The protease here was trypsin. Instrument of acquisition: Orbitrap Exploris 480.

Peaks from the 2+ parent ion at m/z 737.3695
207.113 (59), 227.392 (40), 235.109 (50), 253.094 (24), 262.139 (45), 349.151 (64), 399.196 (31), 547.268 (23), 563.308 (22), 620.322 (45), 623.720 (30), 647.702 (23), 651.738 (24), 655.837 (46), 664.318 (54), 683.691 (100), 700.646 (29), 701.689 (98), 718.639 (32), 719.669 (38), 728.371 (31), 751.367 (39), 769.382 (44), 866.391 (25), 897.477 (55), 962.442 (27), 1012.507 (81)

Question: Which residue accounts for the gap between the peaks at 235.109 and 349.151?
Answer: Gap: 114.042 | Match: asparagine (N) | Residue mass: 114.043

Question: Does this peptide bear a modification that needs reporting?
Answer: No, there is none to report.

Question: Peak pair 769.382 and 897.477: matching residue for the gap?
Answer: Subtraction gives 128.095, which matches the residue mass of lysine (K) (128.095).

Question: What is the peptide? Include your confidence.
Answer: YANLDKEQLHDK
Assignment confidence: 99%

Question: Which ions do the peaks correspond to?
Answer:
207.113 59 a2
227.392 40 none
235.109 50 b2
253.094 24 int HD
262.139 45 y2
349.151 64 b3
399.196 31 y3
547.268 23 none
563.308 22 y9(2+)
620.322 45 y10(2+)
623.720 30 none
647.702 23 none
651.738 24 none
655.837 46 y11(2+)
664.318 54 b11(2+)
683.691 100 none
700.646 29 none
701.689 98 none
718.639 32 none
719.669 38 none
728.371 31 precursor-H2O(2+)
751.367 39 y6-H2O
769.382 44 y6
866.391 25 none
897.477 55 y7
962.442 27 b8
1012.507 81 y8

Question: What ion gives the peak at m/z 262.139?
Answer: It is y2 at m/z 262.139: the last 2 residues (DK), charge 1+.

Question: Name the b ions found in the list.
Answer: b2, b3, b8 and b11.